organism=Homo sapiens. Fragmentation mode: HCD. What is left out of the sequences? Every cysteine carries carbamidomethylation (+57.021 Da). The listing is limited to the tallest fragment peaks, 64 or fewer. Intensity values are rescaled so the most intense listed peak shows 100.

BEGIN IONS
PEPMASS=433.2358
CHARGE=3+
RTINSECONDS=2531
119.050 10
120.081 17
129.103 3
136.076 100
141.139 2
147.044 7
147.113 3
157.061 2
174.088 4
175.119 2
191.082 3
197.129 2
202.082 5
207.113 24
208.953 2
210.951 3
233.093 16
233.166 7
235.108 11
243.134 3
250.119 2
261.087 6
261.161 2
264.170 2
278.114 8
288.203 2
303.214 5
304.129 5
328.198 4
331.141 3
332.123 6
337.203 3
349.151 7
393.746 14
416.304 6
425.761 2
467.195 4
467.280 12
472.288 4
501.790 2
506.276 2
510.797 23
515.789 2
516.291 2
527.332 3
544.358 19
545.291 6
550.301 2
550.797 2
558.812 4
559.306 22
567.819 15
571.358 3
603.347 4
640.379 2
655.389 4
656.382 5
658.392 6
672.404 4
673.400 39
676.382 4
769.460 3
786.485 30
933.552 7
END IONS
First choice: YNSFLEQLRK - 99%
Mods: none | Calculated mass: 1296.6826 Da | Matched intensity: 77% | Protein match: D-aminoacyl-tRNA deacylase 1 (DTD1, Q8TEA8) | Position in protein: 106-115 | Precursor neutral mass: 1296.686 Da | Order not fixed by the main ion series: Q7-L8
Assignments:
147.113: y1 +K
303.214: y2 +R
544.358: y4 +QL
673.400: y5 +E
337.203: y5^2
786.485: y6 +L
393.746: y6^2
933.552: y7 +F
467.280: y7^2
510.797: y8^2 +S
567.819: y9^2 +N
278.114: b2 +YN
129.103: y1-H2O
527.332: y4-NH3
264.170: y4-NH3^2
655.389: y5-H2O
328.198: y5-H2O^2
769.460: y6-NH3
501.790: y8-H2O^2
558.812: y9-H2O^2
559.306: y9-NH3^2
261.087: b2-NH3
250.119: a2
174.088: NS-CO internal
202.082: NS internal
207.113: SF-CO internal
233.166: FL-CO internal
235.108: SF internal
243.134: LE internal
261.161: FL internal
331.141: NSF-H2O internal
349.151: NSF internal
120.081: imm. F
136.076: imm. Y